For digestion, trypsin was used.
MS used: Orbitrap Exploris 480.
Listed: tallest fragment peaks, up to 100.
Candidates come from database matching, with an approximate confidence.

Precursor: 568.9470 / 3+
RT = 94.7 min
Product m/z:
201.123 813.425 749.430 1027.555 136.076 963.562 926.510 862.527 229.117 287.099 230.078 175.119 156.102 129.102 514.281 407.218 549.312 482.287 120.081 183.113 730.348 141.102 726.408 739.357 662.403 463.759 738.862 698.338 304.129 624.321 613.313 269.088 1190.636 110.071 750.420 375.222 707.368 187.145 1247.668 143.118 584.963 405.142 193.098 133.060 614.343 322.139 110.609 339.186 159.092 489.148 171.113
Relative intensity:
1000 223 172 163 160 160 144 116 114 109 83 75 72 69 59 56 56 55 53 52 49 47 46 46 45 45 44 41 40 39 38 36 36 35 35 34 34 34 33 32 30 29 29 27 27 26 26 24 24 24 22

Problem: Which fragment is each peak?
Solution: Y immonium = 136.076, y1 = 175.119, a2 = 201.123, b2 = 229.117, int(DN) = 230.078, int(DNG) = 287.099, int(GYT-H2O) = 304.129, int(GYT) = 322.139, y6(2+) = 407.218, y7(2+) = 463.759, y8-CH4SO(2+) = 482.287, y8(2+) = 514.281, y4-CH4SO = 549.312, y4 = 613.313, y10(2+) = 624.321, y5 = 726.408, y12-NH3(2+) = 730.348, y12(2+) = 738.862, y12(2+) iso1 = 739.357, y6-CH4SO = 749.430, y6 = 813.425, y7 = 926.510, y8-CH4SO = 963.562, y8 = 1027.555, y9 = 1190.636, y10 = 1247.668

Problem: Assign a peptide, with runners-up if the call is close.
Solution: DIDNGYTLSLM(ox)YKR
Match probability: 0.99

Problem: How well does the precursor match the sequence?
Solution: The calculated m/z equals 568.9469; accordingly, the error equals +0.2 ppm.

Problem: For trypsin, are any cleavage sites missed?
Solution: The number of missed sites is 1: after K13.

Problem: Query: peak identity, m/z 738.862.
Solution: The peak at m/z 738.862 comes from y12(2+), that is, the last 12 residues (DNGYTLSLMYKR), charge 2+.